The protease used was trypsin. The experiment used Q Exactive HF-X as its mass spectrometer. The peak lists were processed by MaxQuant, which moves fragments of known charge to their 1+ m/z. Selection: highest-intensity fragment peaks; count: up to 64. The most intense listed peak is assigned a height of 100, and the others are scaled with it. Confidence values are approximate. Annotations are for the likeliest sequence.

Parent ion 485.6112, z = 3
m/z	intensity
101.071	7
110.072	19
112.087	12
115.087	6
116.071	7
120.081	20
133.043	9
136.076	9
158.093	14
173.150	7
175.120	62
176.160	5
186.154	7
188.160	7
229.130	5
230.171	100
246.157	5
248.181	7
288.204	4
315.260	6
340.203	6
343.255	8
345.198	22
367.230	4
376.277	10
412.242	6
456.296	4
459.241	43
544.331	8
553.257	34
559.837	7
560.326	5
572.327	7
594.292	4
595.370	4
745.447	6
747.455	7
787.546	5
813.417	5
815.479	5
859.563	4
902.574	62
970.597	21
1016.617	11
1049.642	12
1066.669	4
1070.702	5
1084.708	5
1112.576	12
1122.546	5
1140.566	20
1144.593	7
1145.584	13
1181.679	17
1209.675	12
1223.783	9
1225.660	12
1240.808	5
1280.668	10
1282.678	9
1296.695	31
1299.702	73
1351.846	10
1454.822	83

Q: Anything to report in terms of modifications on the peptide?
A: Yes, the peptide has a TMT 6/10/11-plex tag on the N-terminus, a TMT 6/10/11-plex tag on K3 and carbamidomethylation on C6.

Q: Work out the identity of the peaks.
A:
175.120 y(1) +R
246.157 y(2) +A
553.257 y(4) +FC[Carbamidomethyl]
1112.576 y(7) +SK[TMT6plex]D
343.255 b(1) +[TMT6plex]-L
787.546 b(3) +SK[TMT6plex]
902.574 b(4) +D
1049.642 b(5) +F
1209.675 b(6) +C[Carbamidomethyl]
158.093 y(1)-17
229.130 y(2)-17
315.260 a(1)
1181.679 a(6)
1454.822 parent
560.326 int SK[TMT6plex]D
112.087 imm(R-17)
120.081 imm(F)
133.043 imm(C(cam))
230.171 cleaved tag

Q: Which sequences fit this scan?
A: [TMT6plex]-LSK[TMT6plex]DFC[Carbamidomethyl]AR
Estimated confidence: firm
Other contenders: -

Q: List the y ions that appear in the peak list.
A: y1, y2, y4 and y7.